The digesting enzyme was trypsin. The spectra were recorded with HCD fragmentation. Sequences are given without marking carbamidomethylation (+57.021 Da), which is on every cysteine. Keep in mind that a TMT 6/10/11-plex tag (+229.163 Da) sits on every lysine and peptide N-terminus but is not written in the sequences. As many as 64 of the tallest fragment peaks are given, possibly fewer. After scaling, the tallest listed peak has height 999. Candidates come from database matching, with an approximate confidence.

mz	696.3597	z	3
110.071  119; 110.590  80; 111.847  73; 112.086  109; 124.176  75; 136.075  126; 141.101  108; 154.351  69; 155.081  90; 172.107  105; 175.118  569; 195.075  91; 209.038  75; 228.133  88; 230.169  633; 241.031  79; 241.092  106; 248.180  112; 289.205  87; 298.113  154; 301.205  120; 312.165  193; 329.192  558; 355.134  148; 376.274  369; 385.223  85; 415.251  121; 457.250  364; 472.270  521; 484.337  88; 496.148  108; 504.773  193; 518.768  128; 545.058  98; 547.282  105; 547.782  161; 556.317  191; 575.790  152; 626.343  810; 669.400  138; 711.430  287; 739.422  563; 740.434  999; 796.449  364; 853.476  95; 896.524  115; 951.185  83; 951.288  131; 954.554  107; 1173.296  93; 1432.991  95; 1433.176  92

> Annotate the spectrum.
112.086 → R-17 immonium
155.081 → internal GP
175.118 → y1
228.133 → internal VQ
230.169 → tag ion
301.205 → b1
312.165 → y3-17
329.192 → y3
415.251 → b3
457.250 → y4
472.270 → b4
556.317 → y5
626.343 → b6
669.400 → y6
711.430 → a7
739.422 → b7
740.434 → y7
796.449 → b8
853.476 → b9
896.524 → y9

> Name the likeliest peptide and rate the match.
1) AGGGPGLGGGS[+79.9663]GGGVALVQPGR (99%)

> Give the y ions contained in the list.
y1, y3, y4, y5, y6, y7 and y9.

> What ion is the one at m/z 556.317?
Assignment for m/z 556.317: y5, i.e. the last 5 residues (VQPGR), charge 1+.

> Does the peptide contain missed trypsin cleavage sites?
None were missed.